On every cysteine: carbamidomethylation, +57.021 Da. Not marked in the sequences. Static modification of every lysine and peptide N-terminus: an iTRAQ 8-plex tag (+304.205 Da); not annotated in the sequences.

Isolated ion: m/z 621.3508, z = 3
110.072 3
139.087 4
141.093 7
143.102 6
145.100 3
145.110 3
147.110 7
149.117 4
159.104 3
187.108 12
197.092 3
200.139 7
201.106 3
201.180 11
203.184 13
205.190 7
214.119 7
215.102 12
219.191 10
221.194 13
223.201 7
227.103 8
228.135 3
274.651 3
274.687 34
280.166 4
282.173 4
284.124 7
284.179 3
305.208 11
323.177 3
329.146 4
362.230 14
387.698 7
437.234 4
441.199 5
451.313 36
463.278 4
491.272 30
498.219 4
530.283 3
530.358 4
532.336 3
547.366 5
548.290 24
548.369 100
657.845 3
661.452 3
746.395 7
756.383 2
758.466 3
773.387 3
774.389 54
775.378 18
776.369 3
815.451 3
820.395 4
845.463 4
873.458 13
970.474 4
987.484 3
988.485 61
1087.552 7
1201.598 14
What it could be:
1) GEGPEVDVNLPK (confidence 99%)
Modified residues: only the fixed ones
Elemental formula: C68[13C]14H136N20[15N]2O26
Error: -5.4 ppm
Matched intensity: 72%
Cleavages seen: 10 of 11
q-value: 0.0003
Measured neutral mass: 1861.031 Da
Order not fixed by the main ion series: P4-E5
Fragment annotation: 548.369 [y2], 988.485 [b7], 774.389 [b5], 451.313 [y1], 274.687 [y2^2+], 491.272 [b2], 548.290 [b3], 362.230 [b1], 1201.598 [b9], 873.458 [b6], 187.108 [int(VD-CO)], 215.102 [int(VD)], 227.103 [int(PE)], 1087.552 [b8], 746.395 [a5], 214.119 [int(VN)], 200.139 [int(NL-CO)], 284.124 [int(EGP)], 441.199 [int(PEVD)], 463.278 [a2], 845.463 [a6], 329.146 [int(DVN)], 970.474 [b7-H2O], 530.358 [y2-H2O], 661.452 [y3], 530.283 [b3-H2O], 228.135 [int(NL)], 758.466 [y4-NH3], 756.383 [b5-H2O]

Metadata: Sample organism: Sus scrofa domesticus. Recorded for this sample: run type: fraction series; strain: Duroc x Landrace x Large White crossbred; material: longissimus dorsi skeletal muscle; multiplexed diets: control (1.31% lysine), lysine deficiency (0.83% lysine), lysine rescue, pooled reference; fraction: 8. Protease used: trypsin. Acquired on Orbitrap Fusion with HCD.